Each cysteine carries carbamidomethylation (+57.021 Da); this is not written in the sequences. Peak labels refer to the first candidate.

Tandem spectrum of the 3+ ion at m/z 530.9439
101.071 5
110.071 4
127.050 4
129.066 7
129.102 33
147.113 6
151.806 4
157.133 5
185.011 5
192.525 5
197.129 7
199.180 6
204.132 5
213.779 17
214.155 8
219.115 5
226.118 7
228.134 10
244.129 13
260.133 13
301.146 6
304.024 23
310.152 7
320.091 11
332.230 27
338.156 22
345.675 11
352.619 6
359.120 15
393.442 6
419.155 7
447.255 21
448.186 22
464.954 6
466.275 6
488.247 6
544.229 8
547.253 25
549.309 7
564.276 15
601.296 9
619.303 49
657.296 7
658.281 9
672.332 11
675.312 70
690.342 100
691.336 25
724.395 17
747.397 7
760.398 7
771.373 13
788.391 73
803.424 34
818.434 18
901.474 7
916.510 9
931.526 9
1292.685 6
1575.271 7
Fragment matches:
147.113: y1+ +K
204.132: y2+ +G
332.230: y3+ +K
447.255: y4+ +D
619.303: y6+ +GD
310.152: y6++
690.342: y7+ +A
345.675: y7++
803.424: y8+ +I
916.510: y9+ +I
488.247: y14+++
301.146: b3+ +KGD
448.186: b4+ +M[Oxidation]
547.253: b5+ +V
675.312: b6+ +Q
338.156: b6++
788.391: b7+ +I
901.474: b8+ +I
129.102: y1-H2O+
601.296: y6-H2O+
672.332: y7-H2O+
657.296: b6-H2O+
658.281: b6-NH3+
724.395: b7-CH4SO+
771.373: b7-NH3+
564.276: b11-NH3++
760.398: a7+
129.066: internal AG
228.134: internal VQ
244.129: internal DK
320.091: internal GDM[Oxidation]
359.120: internal AGDD
101.071: Imm-Q
Top candidate: KGDM[Oxidation]VQIIAGDDKGK
Confidence: almost certain, 99%
Alternative assignments: -
PTMs: oxidation on M4
Elemental formula: C66H115N19O24S
Error: +1.0 ppm
Cleavages seen: 12 of 14
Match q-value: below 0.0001
Protein's organism: Helicobacter cinaedi
Stretches of unproven order: G2-D3, G10-D11

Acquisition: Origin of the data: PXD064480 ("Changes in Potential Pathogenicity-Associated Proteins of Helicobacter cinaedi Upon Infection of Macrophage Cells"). The material is from Helicobacter cinaedi CCUG 18818 = ATCC BAA-847. enzyme=trypsin. Recorded on Q Exactive HF.